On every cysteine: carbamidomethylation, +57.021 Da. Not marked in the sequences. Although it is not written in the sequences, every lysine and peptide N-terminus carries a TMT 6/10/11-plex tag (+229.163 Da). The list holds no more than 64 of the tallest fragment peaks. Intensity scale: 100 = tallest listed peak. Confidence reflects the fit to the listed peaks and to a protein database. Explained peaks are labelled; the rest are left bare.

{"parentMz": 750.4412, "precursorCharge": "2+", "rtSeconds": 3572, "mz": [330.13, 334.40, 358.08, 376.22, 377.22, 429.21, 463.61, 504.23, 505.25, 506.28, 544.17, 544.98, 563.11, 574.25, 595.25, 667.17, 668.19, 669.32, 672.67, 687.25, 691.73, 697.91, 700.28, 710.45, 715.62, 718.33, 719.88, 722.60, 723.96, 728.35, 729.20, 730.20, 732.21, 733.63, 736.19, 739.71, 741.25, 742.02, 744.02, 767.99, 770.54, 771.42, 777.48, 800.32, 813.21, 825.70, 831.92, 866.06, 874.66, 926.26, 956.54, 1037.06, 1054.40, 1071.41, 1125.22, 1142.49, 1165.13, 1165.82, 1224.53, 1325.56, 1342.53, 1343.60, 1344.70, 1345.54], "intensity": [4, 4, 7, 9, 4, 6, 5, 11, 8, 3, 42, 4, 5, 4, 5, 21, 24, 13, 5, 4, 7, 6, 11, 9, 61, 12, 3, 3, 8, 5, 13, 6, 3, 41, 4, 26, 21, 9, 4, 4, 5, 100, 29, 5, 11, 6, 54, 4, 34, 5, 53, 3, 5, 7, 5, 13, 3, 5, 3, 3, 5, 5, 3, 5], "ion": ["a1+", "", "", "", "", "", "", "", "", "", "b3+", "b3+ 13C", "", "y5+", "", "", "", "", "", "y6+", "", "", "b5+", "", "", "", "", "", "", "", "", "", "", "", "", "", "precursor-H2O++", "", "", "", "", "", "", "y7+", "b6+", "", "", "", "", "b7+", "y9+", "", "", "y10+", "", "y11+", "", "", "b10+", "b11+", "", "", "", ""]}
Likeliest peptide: QADGVLLQAVTR
Confidence: almost certain
Formula: C62[13C]4H115N18[15N]O20
Intensity explained: 23%
Bonds covered: 8 of 11
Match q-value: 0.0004
Residues the ladder does not order: G4-V5, Q8-V10

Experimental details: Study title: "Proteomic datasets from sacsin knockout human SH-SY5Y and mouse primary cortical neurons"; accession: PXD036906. Sampled organism(s): Mus musculus. The protease here was trypsin. Peptide fragmentation: CID. Fragment masses are of low resolution, good to about 0.5 m/z.